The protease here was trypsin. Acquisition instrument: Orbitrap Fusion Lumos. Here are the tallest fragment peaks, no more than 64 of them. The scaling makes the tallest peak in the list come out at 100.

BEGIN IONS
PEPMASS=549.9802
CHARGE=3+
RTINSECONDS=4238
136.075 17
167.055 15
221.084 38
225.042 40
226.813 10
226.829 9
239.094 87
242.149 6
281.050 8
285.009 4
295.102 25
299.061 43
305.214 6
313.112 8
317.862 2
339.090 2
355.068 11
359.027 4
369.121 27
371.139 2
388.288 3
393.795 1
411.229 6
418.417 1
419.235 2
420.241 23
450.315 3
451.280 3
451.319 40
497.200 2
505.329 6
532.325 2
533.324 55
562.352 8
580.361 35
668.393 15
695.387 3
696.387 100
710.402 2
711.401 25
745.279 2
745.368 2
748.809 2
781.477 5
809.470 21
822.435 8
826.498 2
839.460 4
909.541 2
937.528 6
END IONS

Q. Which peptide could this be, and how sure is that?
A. (tmtpro)-DLYLQMEK(tmtpro) [99%]

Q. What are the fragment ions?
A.
136.075  imm(Y)
242.149  int. LQ
305.214  cleaved tag
411.229  y4-H2O^2
420.241  b1
451.319  y1
505.329  a2
533.324  b2
562.352  y2-H2O
580.361  y2
668.393  a3
696.387  b3
711.401  y3
781.477  a4
809.470  b4
822.435  y4-NH3
839.460  y4
909.541  a5
937.528  b5